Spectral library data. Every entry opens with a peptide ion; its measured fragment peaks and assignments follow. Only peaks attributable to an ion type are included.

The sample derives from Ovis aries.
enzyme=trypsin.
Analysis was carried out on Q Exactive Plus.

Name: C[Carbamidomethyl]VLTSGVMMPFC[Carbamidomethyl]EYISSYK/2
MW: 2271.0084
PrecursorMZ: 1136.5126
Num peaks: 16
232.111 100 a(2)
260.107 64 b(2)
310.176 12 y(2)
373.189 20 b(3)
453.142 10 int. C[Carbamidomethyl]EY
456.229 13 b(4)-H2O
484.241 25 y(4)
534.204 28 int. PFC[Carbamidomethyl]E
597.326 13 y(5)
697.262 26 int. PFC[Carbamidomethyl]EY
760.385 19 y(6)
810.348 20 int. PFC[Carbamidomethyl]EYI
1049.460 10 y(8)
1293.581 83 y(10)
1424.624 22 y(11)
1899.833 15 y(16)
Confidence in the match: 99%

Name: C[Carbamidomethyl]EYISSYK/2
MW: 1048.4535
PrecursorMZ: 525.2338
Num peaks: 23
84.045 27 imm(E-H2O)
84.081 37 imm(K-NH3)
86.097 100 imm(L/I)
102.055 15 imm(E)
129.102 43 y(1)-H2O
130.086 25 y(1)-NH3
133.043 37 a(1)
136.076 72 imm(Y)
147.113 42 y(1)
183.113 6 int. IS-H2O
201.123 12 int. IS
249.160 12 int. YI-CO
262.085 42 a(2)
272.069 6 b(2)-H2O
277.157 7 int. YI
290.080 30 b(2)
310.176 22 y(2)
397.208 17 y(3)
453.143 11 b(3)
466.231 6 y(4)-H2O
484.240 37 y(4)
597.323 15 y(5)
760.388 15 y(6)
Confidence in the match: 99%

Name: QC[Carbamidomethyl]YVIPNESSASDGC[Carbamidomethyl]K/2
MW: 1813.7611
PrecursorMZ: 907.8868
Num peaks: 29
129.102 4 y(1)-H2O
130.086 2 y(1)-NH3
136.076 33 imm(Y)
147.113 4 y(1)
212.103 5 int. PN
235.144 13 int. YV-CO
244.094 2 int. NE
263.138 2 int. YV
272.070 29 b(2)-NH3
307.142 2 y(2)
341.145 6 int. PNE
364.165 9 y(3)
428.177 3 int. PNES
435.133 96 b(3)-NH3
479.189 6 y(4)
534.201 29 b(4)-NH3
548.212 1 y(5)-H2O
566.224 12 y(5)
576.234 5 y(11)²⁺
637.260 7 y(6)
724.289 8 y(7)
811.324 12 y(8)
922.354 3 y(9)-H2O
940.364 7 y(9)
1054.406 7 y(10)
1133.446 9 y(11)-H2O
1134.443 10 y(11)-NH3
1151.462 100 y(11)
1264.545 9 y(12)
Confidence in the match: 99%

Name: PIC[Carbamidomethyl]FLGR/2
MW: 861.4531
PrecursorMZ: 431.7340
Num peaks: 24
70.066 100 imm(P)
86.097 41 imm(L/I)
112.087 3 imm(R-NH3)
120.081 20 imm(F)
133.043 6 imm(C(cam))
143.118 1 int. LG-CO
158.092 3 y(1)-NH3
171.113 3 int. LG
175.119 13 y(1)
183.149 38 a(2)
211.144 6 b(2)
215.114 2 y(2)-NH3
232.140 3 y(2)
274.121 2 int. IC[Carbamidomethyl]
280.111 4 int. C[Carbamidomethyl]F-CO
308.106 5 int. C[Carbamidomethyl]F
328.198 2 y(3)-NH3
345.224 3 y(3)
371.174 2 b(3)
421.190 3 int. IC[Carbamidomethyl]F
492.292 6 y(4)
635.295 2 y(5)-NH3
652.322 16 y(5)
765.406 4 y(6)
Confidence in the match: 99%